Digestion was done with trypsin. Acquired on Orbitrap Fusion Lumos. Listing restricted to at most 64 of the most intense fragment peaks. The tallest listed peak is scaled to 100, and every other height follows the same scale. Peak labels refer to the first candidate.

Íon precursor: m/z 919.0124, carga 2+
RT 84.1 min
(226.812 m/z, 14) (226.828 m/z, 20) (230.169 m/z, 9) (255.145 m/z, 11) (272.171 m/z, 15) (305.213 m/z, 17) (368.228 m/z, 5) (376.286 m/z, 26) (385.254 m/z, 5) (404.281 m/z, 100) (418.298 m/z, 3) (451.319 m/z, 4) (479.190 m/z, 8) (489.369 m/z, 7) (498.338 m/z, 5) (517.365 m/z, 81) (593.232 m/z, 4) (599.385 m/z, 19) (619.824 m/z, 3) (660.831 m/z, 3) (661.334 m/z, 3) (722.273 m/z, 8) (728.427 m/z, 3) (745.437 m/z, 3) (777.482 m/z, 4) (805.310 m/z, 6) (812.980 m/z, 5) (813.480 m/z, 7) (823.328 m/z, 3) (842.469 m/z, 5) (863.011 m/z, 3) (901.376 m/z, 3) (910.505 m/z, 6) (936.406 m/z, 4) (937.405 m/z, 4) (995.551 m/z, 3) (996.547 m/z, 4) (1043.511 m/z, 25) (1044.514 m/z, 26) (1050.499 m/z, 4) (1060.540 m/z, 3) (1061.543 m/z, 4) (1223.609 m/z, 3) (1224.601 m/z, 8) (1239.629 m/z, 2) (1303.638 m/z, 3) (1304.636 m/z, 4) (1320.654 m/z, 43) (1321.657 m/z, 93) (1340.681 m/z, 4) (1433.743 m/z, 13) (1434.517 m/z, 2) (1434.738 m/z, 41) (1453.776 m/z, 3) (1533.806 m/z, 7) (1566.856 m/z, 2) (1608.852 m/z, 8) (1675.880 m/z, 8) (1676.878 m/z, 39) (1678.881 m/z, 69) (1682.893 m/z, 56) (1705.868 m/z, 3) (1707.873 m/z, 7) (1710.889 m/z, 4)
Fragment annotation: 272.171 y2 +PR; 385.254 y3 +L; 498.338 y4 +I; 599.385 y5 +T; 728.427 y6 +E; 842.469 y7 +N; 1060.540 y8 +W(+31.99); 1223.609 y9 +Y; 1320.654 y10 +P; 660.831 y10++; 1433.743 y11 +I; 404.281 b1 +(+304.21)-V; 517.365 b2 +I; 777.482 b4 +PY; 995.551 b5 +W(+31.99); 255.145 y2-NH3; 368.228 y3-NH3; 1043.511 y8-NH3; 1303.638 y10-NH3; 376.286 a1; 489.369 a2; 910.505 prec-NH3++; 479.190 int(PYW(+31.99)); 593.232 int(PYW(+31.99)N); 722.273 int(PYW(+31.99)NE); 823.328 int(PYW(+31.99)NET); 305.213 tag ion; 661.334 y10++ 13C; 1044.514 y8-NH3 13C; 1304.636 y10-NH3 13C
Putative IDs: {"(+304.21)-VIPYW(+31.99)NETILPR": "90%"}
PTMs: a TMTpro tag on the N-terminus and dioxidation on W5
Elemental formula: C80[13C]7H134N18[15N]2O23
Monoisotopic mass: 1836.0106 Da
Matched intensity: 50%
Cleavages seen: 10 of 11
Neutral mass: 1836.010 Da